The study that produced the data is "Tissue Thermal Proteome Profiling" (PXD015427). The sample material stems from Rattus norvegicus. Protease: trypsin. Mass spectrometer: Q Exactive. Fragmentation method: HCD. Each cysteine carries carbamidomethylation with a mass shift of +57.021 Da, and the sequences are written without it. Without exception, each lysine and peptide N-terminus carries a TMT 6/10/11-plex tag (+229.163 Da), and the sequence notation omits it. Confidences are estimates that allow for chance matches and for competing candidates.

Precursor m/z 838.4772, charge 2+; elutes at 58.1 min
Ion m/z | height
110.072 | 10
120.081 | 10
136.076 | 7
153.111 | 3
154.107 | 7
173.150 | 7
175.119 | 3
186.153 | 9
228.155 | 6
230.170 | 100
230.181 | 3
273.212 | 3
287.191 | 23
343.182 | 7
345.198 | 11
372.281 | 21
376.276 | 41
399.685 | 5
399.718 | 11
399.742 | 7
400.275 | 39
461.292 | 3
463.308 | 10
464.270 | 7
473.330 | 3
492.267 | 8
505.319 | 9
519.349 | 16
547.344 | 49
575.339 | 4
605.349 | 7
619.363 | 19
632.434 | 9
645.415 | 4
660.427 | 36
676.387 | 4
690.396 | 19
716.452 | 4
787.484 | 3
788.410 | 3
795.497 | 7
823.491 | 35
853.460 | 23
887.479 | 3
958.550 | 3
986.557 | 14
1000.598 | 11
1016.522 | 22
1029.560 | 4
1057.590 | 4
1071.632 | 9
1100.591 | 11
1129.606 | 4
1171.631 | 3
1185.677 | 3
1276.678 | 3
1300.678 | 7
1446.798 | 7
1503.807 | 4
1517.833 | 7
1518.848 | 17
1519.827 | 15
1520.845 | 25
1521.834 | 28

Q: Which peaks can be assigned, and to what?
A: imm. F = 120.081, imm. Y = 136.076, whole tag = 230.170, b1 = 287.191, a2 = 372.281, y1 = 376.276, b2 = 400.275, y2 = 505.319, a3 = 519.349, b3 = 547.344, y3 = 619.363, a4 = 632.434, b4 = 660.427, y4 = 690.396, a5 = 795.497, b5 = 823.491, y5 = 853.460, b6 = 986.557, y6 = 1016.522, b7 = 1057.590, y7 = 1129.606, b8 = 1171.631, y8 = 1276.678, b9 = 1300.678

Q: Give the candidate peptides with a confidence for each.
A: GLFLYYANEK
Match confidence: high
Other candidates: nothing close

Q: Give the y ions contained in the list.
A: y1, y2, y3, y4, y5, y6, y7 and y8.

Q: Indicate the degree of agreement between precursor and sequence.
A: From the calculated m/z, 838.4766, an error of +0.7 ppm follows.